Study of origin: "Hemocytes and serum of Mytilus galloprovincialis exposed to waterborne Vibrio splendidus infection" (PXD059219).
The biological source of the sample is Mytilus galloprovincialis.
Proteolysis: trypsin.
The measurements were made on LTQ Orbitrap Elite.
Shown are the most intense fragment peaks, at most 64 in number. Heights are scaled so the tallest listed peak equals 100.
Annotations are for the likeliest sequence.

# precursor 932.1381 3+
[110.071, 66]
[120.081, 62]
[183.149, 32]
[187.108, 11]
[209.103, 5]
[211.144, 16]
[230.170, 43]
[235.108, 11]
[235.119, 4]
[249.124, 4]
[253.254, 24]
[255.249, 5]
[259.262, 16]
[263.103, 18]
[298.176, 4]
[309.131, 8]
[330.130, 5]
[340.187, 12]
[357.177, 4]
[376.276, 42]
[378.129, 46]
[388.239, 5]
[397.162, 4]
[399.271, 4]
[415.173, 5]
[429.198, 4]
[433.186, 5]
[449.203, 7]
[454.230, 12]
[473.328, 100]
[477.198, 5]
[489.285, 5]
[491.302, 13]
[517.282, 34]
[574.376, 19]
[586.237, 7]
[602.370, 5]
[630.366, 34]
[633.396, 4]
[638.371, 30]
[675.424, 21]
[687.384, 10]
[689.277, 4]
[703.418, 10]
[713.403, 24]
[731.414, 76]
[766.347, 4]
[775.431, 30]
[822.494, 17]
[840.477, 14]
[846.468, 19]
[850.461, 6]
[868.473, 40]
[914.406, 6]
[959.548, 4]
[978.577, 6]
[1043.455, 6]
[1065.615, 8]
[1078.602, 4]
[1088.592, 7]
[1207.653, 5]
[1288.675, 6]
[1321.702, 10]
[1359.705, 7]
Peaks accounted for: 376.276 y1 +K(+229.16), 473.328 y2 +P, 574.376 y3 +T, 675.424 y4 +T, 822.494 y5 +F, 978.577 y7 +GV, 1065.615 y8 +S, 263.103 b2 +FD, 378.129 b3 +D, 477.198 b4 +V, 689.277 b6-H2O, 235.108 a2, 449.203 a4, 183.149 internal PL-CO, 211.144 internal PL, 249.124 internal FT, 298.176 internal PLS, 309.131 internal GNH, 330.130 internal DDV, 415.173 internal NHY, 110.071 imm(H), 120.081 imm(F), 230.170 intact tag
Suggested sequence: FDDVETNIGNHYNPLSGVFTTPK(+229.16), probability 0.99
Modified residues: a TMT 6/10/11-plex tag on K23; Elemental formula: C123[13C]4H189N30[15N]O40; Error: +4.0 ppm; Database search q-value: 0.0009; Observed mass: 2793.392 Da; Order not shown by the fragments: F1-D2, E5-L15, G17-V18